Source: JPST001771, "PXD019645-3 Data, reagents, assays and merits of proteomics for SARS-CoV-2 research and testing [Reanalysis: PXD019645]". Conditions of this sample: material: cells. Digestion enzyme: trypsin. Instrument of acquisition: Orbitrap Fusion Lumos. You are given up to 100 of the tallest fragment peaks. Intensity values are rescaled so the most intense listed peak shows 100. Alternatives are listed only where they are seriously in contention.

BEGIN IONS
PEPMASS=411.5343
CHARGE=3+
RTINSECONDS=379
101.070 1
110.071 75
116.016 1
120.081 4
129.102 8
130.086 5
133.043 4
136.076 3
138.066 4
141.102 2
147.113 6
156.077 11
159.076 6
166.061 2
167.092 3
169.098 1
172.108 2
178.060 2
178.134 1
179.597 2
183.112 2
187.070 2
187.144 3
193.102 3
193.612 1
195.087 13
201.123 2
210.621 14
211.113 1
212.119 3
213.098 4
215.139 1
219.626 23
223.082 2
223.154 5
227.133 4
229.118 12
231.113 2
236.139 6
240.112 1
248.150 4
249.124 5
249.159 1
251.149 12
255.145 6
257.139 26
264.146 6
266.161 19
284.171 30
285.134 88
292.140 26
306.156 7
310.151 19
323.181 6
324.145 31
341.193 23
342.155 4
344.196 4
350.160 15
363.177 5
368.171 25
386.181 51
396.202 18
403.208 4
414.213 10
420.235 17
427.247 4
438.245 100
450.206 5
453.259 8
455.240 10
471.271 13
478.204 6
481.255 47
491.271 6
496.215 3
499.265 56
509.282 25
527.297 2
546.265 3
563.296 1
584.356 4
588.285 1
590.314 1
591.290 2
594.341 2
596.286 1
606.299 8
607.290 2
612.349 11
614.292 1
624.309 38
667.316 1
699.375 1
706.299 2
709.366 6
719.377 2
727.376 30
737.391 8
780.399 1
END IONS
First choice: HLYIC(cam)DFHK
Conf.: high
Precursor error: +0.2 ppm; Matched intensity: 21%; Measured neutral mass: 1231.581 Da; Residues whose order the peaks leave open: H1-L2, D6-F7
Annotated peaks: 147.113 y1 | 284.171 y2 | 546.265 y4 | 706.299 y5 | 251.149 b2 | 414.213 b3 | 527.297 b4 | 129.102 y1-H2O | 130.086 y1-NH3 | 266.161 y2-H2O | 396.202 b3-H2O | 509.282 b4-H2O | 255.145 b4-H2O²⁺ | 223.154 a2 | 110.071 immonium H | 120.081 immonium F | 133.043 immonium C(cam) | 136.076 immonium Y